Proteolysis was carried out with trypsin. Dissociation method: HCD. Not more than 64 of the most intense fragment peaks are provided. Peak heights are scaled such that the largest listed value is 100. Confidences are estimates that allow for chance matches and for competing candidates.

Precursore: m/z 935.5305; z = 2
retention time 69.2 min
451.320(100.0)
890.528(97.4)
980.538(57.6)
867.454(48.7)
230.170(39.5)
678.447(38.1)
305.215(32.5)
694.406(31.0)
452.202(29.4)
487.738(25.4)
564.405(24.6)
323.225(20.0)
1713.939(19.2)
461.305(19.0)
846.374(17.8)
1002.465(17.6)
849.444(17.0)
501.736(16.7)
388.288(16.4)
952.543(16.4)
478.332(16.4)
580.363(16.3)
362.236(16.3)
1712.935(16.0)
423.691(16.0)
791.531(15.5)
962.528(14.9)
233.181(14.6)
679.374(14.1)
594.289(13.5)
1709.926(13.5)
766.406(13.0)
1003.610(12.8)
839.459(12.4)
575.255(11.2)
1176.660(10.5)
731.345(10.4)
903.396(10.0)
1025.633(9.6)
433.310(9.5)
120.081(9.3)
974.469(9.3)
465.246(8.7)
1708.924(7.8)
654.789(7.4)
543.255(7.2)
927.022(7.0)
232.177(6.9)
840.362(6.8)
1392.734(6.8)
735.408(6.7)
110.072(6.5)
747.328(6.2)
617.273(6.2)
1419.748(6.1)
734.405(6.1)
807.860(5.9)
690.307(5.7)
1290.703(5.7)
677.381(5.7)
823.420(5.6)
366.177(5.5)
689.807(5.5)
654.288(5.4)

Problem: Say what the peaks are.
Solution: 305.22 [tag ion]; 362.24 [b1]; 433.31 [a2]; 451.32 [y1]; 461.31 [b2]; 580.36 [y2]; 677.38 [y3-NH3]; 679.37 [b3]; 694.41 [y3]; 766.41 [b4]; 839.46 [a5]; 849.44 [b5-H2O]; 867.45 [b5]; 890.53 [y5]; 927.02 [precursor-NH3 2+]; 952.54 [a6]; 962.53 [b6-H2O]; 980.54 [b6]; 1003.61 [y6]; 1176.66 [b8]; 1290.70 [b9]; 1392.73 [y9-NH3]; 1419.75 [b10]

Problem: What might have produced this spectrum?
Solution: [TMTpro]-GVW[Dioxidation]STLPVNEK[TMTpro]
P(correct): 90%

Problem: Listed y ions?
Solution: y1, y2, y3, y5 and y6.